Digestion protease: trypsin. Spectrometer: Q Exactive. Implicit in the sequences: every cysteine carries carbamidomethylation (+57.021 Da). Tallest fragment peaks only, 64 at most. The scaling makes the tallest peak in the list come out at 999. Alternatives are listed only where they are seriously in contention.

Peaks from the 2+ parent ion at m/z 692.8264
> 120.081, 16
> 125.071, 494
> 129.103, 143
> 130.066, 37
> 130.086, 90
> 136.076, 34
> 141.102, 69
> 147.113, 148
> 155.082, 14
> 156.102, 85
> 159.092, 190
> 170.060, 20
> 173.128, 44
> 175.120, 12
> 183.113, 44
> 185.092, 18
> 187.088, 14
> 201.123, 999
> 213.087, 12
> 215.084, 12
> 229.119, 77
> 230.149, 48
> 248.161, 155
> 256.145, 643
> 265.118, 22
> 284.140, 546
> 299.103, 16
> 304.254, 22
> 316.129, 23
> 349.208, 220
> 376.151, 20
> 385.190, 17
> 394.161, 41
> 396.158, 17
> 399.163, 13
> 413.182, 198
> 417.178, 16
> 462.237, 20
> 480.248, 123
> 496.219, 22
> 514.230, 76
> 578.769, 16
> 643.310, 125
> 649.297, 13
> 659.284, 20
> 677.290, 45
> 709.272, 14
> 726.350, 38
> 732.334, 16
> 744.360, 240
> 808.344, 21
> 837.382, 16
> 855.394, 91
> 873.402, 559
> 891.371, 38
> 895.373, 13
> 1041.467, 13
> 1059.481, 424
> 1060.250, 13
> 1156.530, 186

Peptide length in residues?
It has 11 residues.

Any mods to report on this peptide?
No.

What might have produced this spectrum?
DIPWETYMTTK [99%]

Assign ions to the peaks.
y_1 147.113 | y_2 248.161 | y_3 349.208 | y_4 480.248 | y_5 643.310 | y_6 744.360 | y_7 873.402 | y_8 1059.481 | y_9 1156.530 | y_9^2+ 578.769 | b_2 229.119 | y_1-H2O 129.103 | y_1-NH3 130.086 | y_2-H2O 230.149 | y_4-H2O 462.237 | y_6-H2O 726.350 | y_7-H2O 855.394 | y_8-H2O 1041.467 | a_2 201.123 | int. PW-CO 256.145 | int. TY 265.118 | int. PW 284.140 | int. WE 316.129 | int. ETY-H2O 376.151 | int. ETY 394.161 | int. TYM 396.158 | int. WET-H2O 399.163 | int. PWE 413.182 | int. WET 417.178 | int. PWET 514.230 | int. PWETY 677.290 | immonium Y 136.076 | immonium W 159.092

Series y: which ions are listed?
y1, y2, y3, y4, y5, y6, y7, y8 and y9.

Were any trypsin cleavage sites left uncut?
None present.

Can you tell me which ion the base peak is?
The m/z 201.123 peak is a_2, meaning the first 2 residues (DI), charge 1+, minus CO.

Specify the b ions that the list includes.
b2.